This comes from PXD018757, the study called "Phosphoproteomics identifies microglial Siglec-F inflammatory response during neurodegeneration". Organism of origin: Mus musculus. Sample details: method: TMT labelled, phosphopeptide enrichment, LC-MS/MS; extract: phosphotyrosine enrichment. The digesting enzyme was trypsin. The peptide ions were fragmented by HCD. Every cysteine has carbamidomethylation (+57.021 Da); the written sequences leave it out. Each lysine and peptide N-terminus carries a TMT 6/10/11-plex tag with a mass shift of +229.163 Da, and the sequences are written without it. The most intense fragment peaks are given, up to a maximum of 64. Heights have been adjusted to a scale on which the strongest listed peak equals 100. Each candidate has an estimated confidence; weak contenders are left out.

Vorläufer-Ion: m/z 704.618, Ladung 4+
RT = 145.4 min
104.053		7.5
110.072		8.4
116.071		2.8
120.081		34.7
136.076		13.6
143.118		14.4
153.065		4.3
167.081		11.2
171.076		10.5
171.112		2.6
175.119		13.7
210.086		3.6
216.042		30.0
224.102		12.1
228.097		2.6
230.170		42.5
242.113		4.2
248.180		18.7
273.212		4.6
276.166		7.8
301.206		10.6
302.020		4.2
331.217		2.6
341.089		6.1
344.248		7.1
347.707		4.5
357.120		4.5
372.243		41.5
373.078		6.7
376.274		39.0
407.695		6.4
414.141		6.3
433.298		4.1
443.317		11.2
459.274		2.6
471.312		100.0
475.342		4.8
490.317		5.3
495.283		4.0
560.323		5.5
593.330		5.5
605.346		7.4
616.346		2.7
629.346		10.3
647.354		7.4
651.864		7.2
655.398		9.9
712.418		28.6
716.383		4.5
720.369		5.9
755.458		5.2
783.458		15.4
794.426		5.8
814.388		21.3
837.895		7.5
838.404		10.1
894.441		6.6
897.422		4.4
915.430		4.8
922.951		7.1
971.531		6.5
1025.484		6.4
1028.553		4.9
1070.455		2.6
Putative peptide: AAVPSGASTGIY[Phospho]EALELRDNDK
Certainty: 99%
Modified residues: phosphorylation on Y12; Calculated monoisotopic mass: 2814.4206 Da; Observed mass: 2814.443 Da
Matched peaks:
104.053		7.5 [?]
110.072		8.4 [?]
116.071		2.8 [?]
120.081		34.7 [?]
136.076		13.6 [immonium Y]
143.118		14.4 [int AV-CO]
153.065		4.3 [?]
167.081		11.2 [?]
171.076		10.5 [?]
171.112		2.6 [int AV]
175.119		13.7 [?]
210.086		3.6 [?]
216.042		30.0 [immonium Y(ph)]
224.102		12.1 [int PSG-H2O]
228.097		2.6 [?]
230.170		42.5 [intact tag]
242.113		4.2 [int PSG]
248.180		18.7 [?]
273.212		4.6 [a1]
276.166		7.8 [?]
301.206		10.6 [b1]
302.020		4.2 [?]
331.217		2.6 [?]
341.089		6.1 [?]
344.248		7.1 [a2]
347.707		4.5 [?]
357.120		4.5 [int IY[Phospho]]
372.243		41.5 [b2]
373.078		6.7 [int Y[Phospho]E]
376.274		39.0 [y1]
407.695		6.4 [?]
414.141		6.3 [int GIY[Phospho]]
433.298		4.1 [?]
443.317		11.2 [a3]
459.274		2.6 [?]
471.312		100.0 [b3]
475.342		4.8 [?]
490.317		5.3 [?]
495.283		4.0 [y6^2+]
560.323		5.5 [?]
593.330		5.5 [?]
605.346		7.4 [y3]
616.346		2.7 [y8^2+]
629.346		10.3 [?]
647.354		7.4 [?]
651.864		7.2 [y9^2+]
655.398		9.9 [b5]
712.418		28.6 [b6]
716.383		4.5 [y10^2+]
720.369		5.9 [y4]
755.458		5.2 [a7]
783.458		15.4 [b7]
794.426		5.8 [?]
814.388		21.3 [?]
837.895		7.5 [y11^2+]
838.404		10.1 [y11^2+ isotope]
894.441		6.6 [y12^2+]
897.422		4.4 [?]
915.430		4.8 [?]
922.951		7.1 [y13^2+]
971.531		6.5 [b9]
1025.484		6.4 [?]
1028.553		4.9 [b10]
1070.455		2.6 [?]